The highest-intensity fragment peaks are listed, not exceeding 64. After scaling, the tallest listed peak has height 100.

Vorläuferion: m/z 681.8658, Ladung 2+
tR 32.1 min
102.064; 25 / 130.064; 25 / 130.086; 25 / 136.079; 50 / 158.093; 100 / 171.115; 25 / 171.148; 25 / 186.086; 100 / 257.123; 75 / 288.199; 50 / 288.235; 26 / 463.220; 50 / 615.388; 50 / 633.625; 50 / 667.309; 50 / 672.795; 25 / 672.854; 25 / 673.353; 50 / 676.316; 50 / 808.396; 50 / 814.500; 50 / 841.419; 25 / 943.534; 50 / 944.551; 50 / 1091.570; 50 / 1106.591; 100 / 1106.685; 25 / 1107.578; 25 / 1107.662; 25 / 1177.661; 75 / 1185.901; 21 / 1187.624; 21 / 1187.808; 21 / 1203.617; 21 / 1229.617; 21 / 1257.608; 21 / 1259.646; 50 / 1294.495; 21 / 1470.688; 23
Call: NAAYEVVENILK [highly likely]
Chemical formula: C61H99N15O20 | Monoisotopic mass: 1361.7191 Da | Precursor error: -1.5 ppm | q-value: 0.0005 | Observed mass: 1361.717 Da
Peaks accounted for: 130.086 (y1-NH3); 136.079 (imm Y); 158.093 (a2); 186.086 (b2); 257.123 (b3); 672.854 (precursor-H2O(2+)); 673.353 (precursor-NH3(2+)); 814.500 (y7); 943.534 (y8); 1106.591 (y9); 1177.661 (y10)

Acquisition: Recorded for this sample: organism: Schwanniomyces etchellsii; strain: CECT 11406; material: yeast cells. Digestion was done with trypsin. Instrument | TripleTOF 6600+.